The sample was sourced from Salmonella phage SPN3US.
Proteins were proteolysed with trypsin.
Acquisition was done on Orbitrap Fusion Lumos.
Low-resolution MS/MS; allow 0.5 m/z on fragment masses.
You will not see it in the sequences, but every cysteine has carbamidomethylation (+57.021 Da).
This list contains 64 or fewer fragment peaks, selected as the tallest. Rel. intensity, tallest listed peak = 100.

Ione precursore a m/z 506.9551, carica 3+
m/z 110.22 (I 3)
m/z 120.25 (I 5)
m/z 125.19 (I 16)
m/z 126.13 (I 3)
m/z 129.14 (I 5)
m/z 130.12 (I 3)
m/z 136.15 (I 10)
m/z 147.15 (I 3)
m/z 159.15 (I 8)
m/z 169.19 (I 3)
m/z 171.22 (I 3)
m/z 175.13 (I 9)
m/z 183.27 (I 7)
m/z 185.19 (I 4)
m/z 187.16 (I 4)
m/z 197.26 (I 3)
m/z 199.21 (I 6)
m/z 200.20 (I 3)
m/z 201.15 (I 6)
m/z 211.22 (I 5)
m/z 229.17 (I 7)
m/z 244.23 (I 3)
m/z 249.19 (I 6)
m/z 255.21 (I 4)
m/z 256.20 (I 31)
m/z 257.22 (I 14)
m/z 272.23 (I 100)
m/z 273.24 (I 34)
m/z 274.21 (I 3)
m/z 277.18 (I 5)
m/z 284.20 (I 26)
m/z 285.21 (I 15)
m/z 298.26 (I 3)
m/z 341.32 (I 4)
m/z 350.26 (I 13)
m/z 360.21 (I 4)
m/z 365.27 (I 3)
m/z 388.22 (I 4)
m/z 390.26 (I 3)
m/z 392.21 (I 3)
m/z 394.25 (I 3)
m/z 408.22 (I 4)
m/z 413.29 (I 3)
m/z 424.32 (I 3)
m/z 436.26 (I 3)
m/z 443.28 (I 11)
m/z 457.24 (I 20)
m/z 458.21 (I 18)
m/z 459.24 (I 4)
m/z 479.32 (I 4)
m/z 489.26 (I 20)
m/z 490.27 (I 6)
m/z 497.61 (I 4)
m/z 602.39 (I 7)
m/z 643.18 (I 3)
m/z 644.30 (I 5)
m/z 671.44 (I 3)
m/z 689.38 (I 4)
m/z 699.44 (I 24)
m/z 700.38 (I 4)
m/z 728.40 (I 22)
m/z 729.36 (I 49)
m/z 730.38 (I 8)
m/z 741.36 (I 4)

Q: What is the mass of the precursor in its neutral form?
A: 1517.843 Da. Working: subtract the proton mass 1.00728 from the m/z, then multiply by 3.

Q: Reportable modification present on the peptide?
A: None to report.

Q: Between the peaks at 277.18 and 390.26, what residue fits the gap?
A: The difference is 113.08, which corresponds to leucine or isoleucine (L/I), residue mass 113.08.

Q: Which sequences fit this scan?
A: LYLDTTLPLTVNR [0.99]

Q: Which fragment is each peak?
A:
| m/z | ion |
|---|---|
| 136.15 | immonium Y |
| 175.13 | y1 |
| 249.19 | a2 |
| 272.23 | y2-NH3 |
| 277.18 | b2 |
| 350.26 | y6 2+ |
| 388.22 | y3 |
| 390.26 | b3 |
| 457.24 | y8 2+ |
| 489.26 | y4 |
| 490.27 | y4 isotope |
| 602.39 | y5 |
| 699.44 | y6 |
| 700.38 | y6 isotope |

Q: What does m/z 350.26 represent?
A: Identity of m/z 350.26: y6 2+ - the last 6 residues (PLTVNR), charge 2+.

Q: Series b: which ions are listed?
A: b2 and b3.

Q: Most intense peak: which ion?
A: The peak at m/z 272.23 comes from y2-NH3, that is, the last 2 residues (NR), charge 1+ after loss of ammonia.